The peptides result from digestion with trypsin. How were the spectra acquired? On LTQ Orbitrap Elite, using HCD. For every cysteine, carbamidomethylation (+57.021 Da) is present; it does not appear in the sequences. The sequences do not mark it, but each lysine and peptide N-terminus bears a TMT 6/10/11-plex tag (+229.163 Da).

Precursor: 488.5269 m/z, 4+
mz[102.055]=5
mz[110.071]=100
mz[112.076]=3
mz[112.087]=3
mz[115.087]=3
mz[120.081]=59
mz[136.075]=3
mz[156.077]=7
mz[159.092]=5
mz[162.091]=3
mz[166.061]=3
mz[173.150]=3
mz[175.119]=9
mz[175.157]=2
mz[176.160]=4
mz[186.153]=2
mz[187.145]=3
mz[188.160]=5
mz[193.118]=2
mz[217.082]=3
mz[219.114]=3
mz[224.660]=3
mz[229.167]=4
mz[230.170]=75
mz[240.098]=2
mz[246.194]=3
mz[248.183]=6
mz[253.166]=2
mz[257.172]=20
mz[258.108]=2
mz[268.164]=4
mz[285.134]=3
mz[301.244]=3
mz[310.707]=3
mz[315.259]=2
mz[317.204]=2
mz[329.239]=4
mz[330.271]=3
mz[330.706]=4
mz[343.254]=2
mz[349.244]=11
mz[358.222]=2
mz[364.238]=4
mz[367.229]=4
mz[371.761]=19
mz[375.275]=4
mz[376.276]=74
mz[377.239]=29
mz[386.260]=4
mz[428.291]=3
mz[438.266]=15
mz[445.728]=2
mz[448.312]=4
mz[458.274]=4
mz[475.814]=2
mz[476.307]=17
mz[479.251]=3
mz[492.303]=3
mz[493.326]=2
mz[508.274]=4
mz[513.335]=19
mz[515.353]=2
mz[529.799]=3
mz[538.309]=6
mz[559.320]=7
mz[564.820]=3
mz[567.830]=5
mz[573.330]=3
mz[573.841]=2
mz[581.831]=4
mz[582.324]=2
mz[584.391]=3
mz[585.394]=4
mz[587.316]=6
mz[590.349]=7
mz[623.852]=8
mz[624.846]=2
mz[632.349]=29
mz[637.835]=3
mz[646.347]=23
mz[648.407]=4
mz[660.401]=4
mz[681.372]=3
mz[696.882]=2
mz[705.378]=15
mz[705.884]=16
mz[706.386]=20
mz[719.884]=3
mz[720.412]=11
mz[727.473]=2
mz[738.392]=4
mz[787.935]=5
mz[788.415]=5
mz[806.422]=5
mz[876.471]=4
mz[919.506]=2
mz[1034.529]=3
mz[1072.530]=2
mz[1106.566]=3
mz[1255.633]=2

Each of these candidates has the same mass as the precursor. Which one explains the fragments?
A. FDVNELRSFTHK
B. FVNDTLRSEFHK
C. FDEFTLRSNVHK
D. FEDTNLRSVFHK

Choice B, FVNDTLRSEFHK. Matches (b and y ions) = 9 for A, 22 for B, 7 for C and 10 for D.

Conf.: very high
Annotation:
102.055: imm. E
110.071: imm. H
112.087: imm. R-17
120.081: imm. F
217.082: int(DT)
230.170: tag ion
257.172: y2(2+)
285.134: int(FH)
330.706: y3(2+)
349.244: a1
376.276: y1
377.239: b1
448.312: a2
458.274: int(TLRS)
476.307: b2
508.274: y6-17(2+)
513.335: y2
529.799: b7-17(2+)
538.309: b7(2+)
564.820: y7-17(2+)
573.330: y7(2+)
581.831: b8(2+)
590.349: b3
623.852: y8(2+)
637.835: b9-17(2+)
646.347: b9(2+)
660.401: y3
681.372: y9(2+)
705.378: b4
719.884: b10(2+)
738.392: y10(2+)
787.935: y11(2+)
788.415: b11(2+)
806.422: b5
876.471: y5
919.506: b6